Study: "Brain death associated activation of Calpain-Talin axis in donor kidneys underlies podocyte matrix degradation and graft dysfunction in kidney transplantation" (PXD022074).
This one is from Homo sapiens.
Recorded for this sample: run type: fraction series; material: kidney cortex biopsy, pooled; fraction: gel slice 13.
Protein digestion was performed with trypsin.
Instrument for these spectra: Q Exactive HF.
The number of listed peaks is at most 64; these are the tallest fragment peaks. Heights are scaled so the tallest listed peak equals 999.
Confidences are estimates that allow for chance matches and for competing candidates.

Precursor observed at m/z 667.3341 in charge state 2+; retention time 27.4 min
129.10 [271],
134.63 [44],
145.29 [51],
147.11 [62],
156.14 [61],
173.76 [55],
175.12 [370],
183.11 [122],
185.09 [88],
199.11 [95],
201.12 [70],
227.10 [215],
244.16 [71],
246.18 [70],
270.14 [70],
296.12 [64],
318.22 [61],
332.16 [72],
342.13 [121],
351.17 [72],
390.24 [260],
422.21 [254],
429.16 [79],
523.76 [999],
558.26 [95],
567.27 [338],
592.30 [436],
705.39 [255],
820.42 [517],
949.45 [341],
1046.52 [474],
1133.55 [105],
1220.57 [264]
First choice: ISSPEDISDSKR, probability 99%
Elemental formula: C54H92N16O23; Monoisotopic mass: 1332.6521 Da; Precursor error: +1.1 ppm; Intensity explained: 81%; Bond coverage: 9 of 11; Neutral mass: 1332.654 Da; Residues the ladder does not order: S8-D9, S10-K11
Ion assignments:
129.10 [271] <?>,
134.63 [44] <?>,
145.29 [51] <?>,
147.11 [62] <?>,
156.14 [61] <?>,
173.76 [55] <?>,
175.12 [370] <y1>,
183.11 [122] <b2-H2O>,
185.09 [88] <int(SP)>,
199.11 [95] <int(PE-CO)>,
201.12 [70] <b2>,
227.10 [215] <int(PE)>,
244.16 [71] <?>,
246.18 [70] <?>,
270.14 [70] <b3-H2O>,
296.12 [64] <?>,
318.22 [61] <?>,
332.16 [72] <?>,
342.13 [121] <int(PED)>,
351.17 [72] <?>,
390.24 [260] <y3>,
422.21 [254] <?>,
429.16 [79] <int(SPED)>,
523.76 [999] <y9++>,
558.26 [95] <y10-H2O++>,
567.27 [338] <y10++>,
592.30 [436] <y5>,
705.39 [255] <y6>,
820.42 [517] <y7>,
949.45 [341] <y8>,
1046.52 [474] <y9>,
1133.55 [105] <y10>,
1220.57 [264] <y11>